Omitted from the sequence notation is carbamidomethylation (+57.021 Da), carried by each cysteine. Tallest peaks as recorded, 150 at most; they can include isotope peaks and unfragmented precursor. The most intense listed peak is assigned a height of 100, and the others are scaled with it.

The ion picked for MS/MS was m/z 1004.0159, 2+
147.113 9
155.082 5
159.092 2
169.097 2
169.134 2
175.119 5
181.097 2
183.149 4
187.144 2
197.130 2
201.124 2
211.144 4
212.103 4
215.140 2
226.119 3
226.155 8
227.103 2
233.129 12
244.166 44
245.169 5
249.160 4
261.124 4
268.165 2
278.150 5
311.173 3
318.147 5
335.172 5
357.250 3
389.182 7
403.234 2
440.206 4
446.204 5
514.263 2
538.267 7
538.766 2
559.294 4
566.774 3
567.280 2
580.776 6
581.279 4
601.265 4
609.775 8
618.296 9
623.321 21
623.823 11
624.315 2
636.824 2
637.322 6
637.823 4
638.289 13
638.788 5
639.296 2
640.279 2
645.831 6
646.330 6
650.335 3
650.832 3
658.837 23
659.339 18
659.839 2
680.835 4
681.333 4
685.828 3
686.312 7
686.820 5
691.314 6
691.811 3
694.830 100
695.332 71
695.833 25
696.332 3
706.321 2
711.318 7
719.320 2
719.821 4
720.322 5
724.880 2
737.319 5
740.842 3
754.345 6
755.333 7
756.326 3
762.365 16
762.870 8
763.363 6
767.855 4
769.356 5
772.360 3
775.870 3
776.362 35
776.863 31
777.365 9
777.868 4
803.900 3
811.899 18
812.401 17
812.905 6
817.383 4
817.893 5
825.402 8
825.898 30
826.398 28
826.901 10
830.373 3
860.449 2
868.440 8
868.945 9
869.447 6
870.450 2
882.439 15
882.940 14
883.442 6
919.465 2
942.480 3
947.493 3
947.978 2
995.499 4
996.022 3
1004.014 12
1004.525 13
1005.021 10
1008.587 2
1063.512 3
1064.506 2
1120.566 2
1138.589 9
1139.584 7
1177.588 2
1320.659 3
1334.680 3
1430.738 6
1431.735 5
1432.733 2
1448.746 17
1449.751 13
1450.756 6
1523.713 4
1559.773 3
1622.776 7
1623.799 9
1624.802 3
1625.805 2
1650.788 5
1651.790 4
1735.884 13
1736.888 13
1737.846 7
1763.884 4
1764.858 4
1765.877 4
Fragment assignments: 244.166 (y2), 1448.746 (y13), 1735.884 (a16), 1449.751 (y13 iso1), 1736.888 (a16 iso1), 1004.014 (parent^2+), 1138.589 (y10), 147.113 (y1), 226.155 (y2-H2O), 755.333 (y6-NH3), 1139.584 (y10 iso1), 1430.738 (y13-H2O), 1450.756 (y13 iso2), 754.345 (y6-H2O), 245.169 (y2 iso1), 1650.788 (b15), 1431.735 (y13-H2O iso1), 1651.790 (b15 iso1), 995.499 (parent-NH3^2+), 559.294 (b5), 1763.884 (b16), 947.493 (y17^2+), 772.360 (y6), 357.250 (y3), 1559.773 (y14-NH3), 1334.680 (y12-NH3), 942.480 (y8), 724.880 (y13^2+), 1120.566 (y10-H2O), 268.165 (b3), 1432.733 (y13-H2O iso2)
Assignment: IGPYQPNVPVGIDYVIPK + a calcium ion in place of two protons (+37.947 Da) (site open) - weak
Precursor neutral mass: 2006.017 Da

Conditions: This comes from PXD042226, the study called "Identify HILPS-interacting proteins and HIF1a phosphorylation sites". Sample origin: Homo sapiens. Conditions of this sample: material: in vitro kinase reaction (recombinant GST-HIF1a); treatment: kinase: PLK1 K82R (kinase-dead control). Proteins were cut into peptides with trypsin. Note that the data were acquired on Q Exactive with HCD fragmentation.